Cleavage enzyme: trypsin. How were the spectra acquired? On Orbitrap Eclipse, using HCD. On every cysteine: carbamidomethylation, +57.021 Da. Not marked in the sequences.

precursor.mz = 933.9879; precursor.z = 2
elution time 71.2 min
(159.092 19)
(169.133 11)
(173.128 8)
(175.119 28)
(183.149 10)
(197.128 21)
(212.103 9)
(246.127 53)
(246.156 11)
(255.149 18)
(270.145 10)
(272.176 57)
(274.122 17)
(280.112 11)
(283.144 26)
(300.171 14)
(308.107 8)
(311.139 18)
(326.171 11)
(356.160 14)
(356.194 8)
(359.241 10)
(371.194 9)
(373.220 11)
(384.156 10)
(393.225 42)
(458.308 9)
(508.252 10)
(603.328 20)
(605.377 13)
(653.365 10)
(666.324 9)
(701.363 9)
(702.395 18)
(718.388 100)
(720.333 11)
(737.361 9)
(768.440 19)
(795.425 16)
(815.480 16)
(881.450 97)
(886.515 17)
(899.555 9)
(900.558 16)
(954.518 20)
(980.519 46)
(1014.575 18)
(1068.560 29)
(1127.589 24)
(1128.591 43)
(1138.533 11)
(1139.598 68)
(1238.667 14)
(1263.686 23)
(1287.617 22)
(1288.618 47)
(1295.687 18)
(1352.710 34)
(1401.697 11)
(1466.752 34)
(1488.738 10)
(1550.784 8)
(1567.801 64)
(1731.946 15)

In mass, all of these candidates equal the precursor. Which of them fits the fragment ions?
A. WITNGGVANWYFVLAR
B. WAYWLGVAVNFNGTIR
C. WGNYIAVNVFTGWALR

The answer is A. Matches among the b and y ions: 15 for A, 1 for B and 2 for C.

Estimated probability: 99%
Assignments: 159.092 is immonium W | 175.119 is y1 | 246.156 is y2 | 272.176 is a2 | 300.171 is b2 | 359.241 is y3 | 373.220 is a3 | 458.308 is y4 | 605.377 is y5 | 768.440 is y6 | 954.518 is y7 | 1068.560 is y8 | 1139.598 is y9 | 1238.667 is y10 | 1295.687 is y11 | 1352.710 is y12 | 1466.752 is y13 | 1550.784 is y14-NH3 | 1567.801 is y14